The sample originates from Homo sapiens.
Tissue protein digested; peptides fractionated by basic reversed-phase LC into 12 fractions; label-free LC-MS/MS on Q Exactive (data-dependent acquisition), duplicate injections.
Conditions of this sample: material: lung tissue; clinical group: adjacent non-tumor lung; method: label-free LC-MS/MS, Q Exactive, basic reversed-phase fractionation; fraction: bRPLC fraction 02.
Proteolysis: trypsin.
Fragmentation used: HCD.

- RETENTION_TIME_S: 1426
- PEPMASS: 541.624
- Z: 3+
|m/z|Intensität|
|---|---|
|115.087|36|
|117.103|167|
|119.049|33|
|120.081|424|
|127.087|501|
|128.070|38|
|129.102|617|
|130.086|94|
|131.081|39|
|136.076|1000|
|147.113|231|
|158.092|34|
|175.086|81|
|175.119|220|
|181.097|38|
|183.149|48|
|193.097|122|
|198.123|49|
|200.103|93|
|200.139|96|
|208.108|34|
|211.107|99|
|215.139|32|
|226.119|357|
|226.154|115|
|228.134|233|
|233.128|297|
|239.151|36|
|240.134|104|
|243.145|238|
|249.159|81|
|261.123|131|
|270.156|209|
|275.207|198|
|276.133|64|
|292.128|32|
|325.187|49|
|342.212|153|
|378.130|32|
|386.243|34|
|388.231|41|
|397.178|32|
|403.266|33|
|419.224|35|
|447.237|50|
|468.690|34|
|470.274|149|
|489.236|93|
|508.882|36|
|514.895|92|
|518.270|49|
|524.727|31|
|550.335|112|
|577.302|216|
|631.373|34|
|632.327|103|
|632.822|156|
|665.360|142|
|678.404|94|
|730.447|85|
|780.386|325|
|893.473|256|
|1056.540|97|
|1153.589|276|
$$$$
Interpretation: [Carbamyl]-AKVQPYLDDFQKK
Confidence in the match: 99%
Could also be: n/a
Mods: carbamylation on the N-terminus; Formula: C74H115N19O22; Calculated monoisotopic mass: 1621.8464 Da; Explained intensity: 67%; Cleavages seen: 11 of 12; From protein: Apolipoprotein A-I (APOA1, P02647); Residues the ladder does not order: A1-K2
Ion assignments: [(120.081, "imm. F"), (129.102, "y1-H2O"), (130.086, "y1-NH3"), (136.076, "imm. Y"), (147.113, "y1"), (200.139, "VQ-CO internal"), (226.119, "b2-NH3"), (228.134, "VQ internal"), (233.128, "PY-CO internal"), (243.145, "b2"), (261.123, "PY internal"), (275.207, "y2"), (276.133, "FQ internal"), (325.187, "b3-NH3"), (342.212, "b3"), (378.130, "DDF internal"), (386.243, "y3-NH3"), (403.266, "y3"), (447.237, "y7++"), (470.274, "b4"), (489.236, "PYLD internal"), (550.335, "y4"), (577.302, "y9++"), (632.327, "y10-H2O++"), (665.360, "y5"), (780.386, "y6"), (893.473, "y7"), (1056.540, "y8"), (1153.589, "y9")]